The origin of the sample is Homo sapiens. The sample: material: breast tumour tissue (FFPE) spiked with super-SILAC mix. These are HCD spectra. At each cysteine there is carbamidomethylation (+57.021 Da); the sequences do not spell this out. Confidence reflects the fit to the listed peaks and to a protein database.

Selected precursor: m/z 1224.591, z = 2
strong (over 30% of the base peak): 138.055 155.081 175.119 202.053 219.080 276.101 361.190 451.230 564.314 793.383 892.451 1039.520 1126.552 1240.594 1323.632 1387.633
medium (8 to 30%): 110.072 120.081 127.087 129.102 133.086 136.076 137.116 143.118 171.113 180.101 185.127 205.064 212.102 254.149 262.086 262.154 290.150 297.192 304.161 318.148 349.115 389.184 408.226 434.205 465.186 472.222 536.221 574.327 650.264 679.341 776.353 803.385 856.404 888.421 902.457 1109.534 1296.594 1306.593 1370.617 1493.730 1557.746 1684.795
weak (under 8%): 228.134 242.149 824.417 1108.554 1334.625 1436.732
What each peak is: 175.119 = y1 +R, 304.161 = y2 +E, 451.230 = y3 +F, 564.314 = y4 +I, 679.341 = y5 +D, 793.383 = y6 +N, 892.451 = y7 +V, 1039.520 = y8 +F, 1126.552 = y9 +S, 1240.594 = y10 +N, 1387.633 = y11 +M(ox), 1557.746 = y13 +GI, 434.205 = y3-NH3, 776.353 = y6-NH3, 1109.534 = y9-NH3, 1323.632 = y11-CH4SO, 1493.730 = y13-CH4SO, 143.118 = int GI-CO, 171.113 = int GI, 262.086 = int M(ox)N, 318.148 = int GIM(ox), 349.115 = int M(ox)NS, 361.190 = int FVN, 120.081 = imm(F)
Assignment: DTGISSKAMGIM(ox)NSFVNDIFER [high, 90%] / DTGISSKAM(ox)GIMNSFVNDIFER [very low, 5%]
Same sequence; the site is what is uncertain.
Elemental formula: C104H166N28O36S2; Monoisotopic mass: 2447.1461 Da; Order taken from the database: D1-M9, G10-I11